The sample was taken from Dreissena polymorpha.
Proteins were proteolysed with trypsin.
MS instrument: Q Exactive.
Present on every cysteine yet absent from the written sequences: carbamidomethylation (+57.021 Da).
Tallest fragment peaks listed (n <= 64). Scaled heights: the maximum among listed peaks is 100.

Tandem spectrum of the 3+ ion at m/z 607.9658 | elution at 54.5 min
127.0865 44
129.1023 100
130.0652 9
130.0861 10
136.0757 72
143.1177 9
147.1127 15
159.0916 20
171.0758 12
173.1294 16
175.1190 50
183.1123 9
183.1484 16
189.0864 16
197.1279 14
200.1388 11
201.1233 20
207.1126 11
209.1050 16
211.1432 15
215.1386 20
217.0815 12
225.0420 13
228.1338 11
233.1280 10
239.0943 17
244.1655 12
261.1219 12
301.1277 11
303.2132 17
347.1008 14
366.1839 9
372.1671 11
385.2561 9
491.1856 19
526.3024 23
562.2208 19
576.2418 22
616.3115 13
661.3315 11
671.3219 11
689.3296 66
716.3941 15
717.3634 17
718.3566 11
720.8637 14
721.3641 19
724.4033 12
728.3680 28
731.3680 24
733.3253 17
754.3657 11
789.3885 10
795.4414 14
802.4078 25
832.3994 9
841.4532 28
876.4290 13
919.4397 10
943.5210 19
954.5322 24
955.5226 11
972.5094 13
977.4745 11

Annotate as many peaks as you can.
491.1856 (y_4), 562.2208 (y_5), 733.3253 (y_6), 832.3994 (y_7), 919.4397 (y_8), 576.2418 (b_5), 689.3296 (b_6), 802.4078 (b_7), 372.1671 (b_3-18), 671.3219 (b_6-18), 661.3315 (a_6), 347.1008 (int. CDA), 136.0757 (Y immonium)

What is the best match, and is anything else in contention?
KTCDALLTSVK[+43.0058]AHYGD
Conf.: fairly high

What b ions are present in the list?
b5, b6 and b7.